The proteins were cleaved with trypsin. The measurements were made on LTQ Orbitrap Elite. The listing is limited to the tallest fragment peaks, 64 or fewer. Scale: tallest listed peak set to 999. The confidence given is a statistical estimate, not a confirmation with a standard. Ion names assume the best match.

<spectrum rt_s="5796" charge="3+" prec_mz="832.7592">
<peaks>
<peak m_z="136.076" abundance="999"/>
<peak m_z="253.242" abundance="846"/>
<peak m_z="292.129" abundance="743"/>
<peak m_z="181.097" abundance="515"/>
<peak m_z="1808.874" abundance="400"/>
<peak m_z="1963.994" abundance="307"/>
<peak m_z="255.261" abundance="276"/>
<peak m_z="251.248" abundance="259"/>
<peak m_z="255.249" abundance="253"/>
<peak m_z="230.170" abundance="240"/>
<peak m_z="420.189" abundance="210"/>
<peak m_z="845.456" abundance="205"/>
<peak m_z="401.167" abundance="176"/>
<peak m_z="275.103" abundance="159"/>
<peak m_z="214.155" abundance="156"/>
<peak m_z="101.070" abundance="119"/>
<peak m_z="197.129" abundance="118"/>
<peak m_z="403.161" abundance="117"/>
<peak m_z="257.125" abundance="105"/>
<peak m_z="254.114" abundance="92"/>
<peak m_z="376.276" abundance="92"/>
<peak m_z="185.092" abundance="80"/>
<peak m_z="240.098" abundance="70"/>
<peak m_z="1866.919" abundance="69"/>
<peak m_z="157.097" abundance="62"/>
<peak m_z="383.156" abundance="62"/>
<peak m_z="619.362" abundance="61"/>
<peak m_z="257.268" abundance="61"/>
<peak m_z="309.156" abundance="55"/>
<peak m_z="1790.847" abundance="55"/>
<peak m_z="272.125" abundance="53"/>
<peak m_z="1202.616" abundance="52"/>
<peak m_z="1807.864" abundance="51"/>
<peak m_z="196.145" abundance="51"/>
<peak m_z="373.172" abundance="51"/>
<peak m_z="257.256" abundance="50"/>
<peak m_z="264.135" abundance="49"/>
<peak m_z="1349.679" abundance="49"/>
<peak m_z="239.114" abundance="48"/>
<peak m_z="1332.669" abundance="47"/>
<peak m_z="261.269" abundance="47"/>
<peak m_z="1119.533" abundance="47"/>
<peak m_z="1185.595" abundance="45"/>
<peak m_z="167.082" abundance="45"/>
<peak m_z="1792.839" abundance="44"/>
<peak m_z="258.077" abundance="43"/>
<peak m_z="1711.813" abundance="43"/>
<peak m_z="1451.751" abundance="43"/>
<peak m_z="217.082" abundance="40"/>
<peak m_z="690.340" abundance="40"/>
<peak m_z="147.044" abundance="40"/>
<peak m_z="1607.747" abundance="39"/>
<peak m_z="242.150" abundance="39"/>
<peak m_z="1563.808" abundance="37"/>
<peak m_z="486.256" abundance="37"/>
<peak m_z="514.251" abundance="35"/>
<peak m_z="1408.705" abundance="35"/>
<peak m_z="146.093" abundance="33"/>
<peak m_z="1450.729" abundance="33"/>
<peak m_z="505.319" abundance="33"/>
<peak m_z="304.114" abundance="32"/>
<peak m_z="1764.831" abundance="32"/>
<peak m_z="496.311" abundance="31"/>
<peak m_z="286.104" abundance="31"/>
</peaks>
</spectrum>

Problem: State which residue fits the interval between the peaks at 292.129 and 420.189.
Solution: Measured gap 128.060 versus residue mass 128.059: a match to glutamine (Q).

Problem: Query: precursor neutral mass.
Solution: In daltons, 2495.256, from (m/z − 1.00728) × 3.

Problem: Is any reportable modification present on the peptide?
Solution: Reportable modification: yes; a TMT 6/10/11-plex tag on K19.

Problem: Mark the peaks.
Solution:
* 376.276 = y1
* 505.319 = y2
* 619.362 = y3
* 845.456 = y5
* 1202.616 = y8
* 1450.729 = y10
* 1866.919 = y14
* 1963.994 = y15
* 292.129 = b2
* 420.189 = b3
* 1185.595 = y8-17
* 1332.669 = y9-17
* 275.103 = b2-17
* 403.161 = b3-17
* 264.135 = a2
* 254.114 = internal PSS-18
* 272.125 = internal PSS
* 286.104 = internal SSE-18
* 304.114 = internal SSE
* 401.167 = internal PSSE
* 514.251 = internal PSSEI
* 101.070 = Q immonium
* 136.076 = Y immonium
* 230.170 = intact tag

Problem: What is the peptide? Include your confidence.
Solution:
1. YQQLPSSEITFSNRPENEK(+229.16), 99%

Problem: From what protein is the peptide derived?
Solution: Vitellinogen open beta-sheet domain-containing protein (MGAL_10B011716, A0A8B6HL13), residues 1275 to 1293; it is shared, with other genes numbering 1.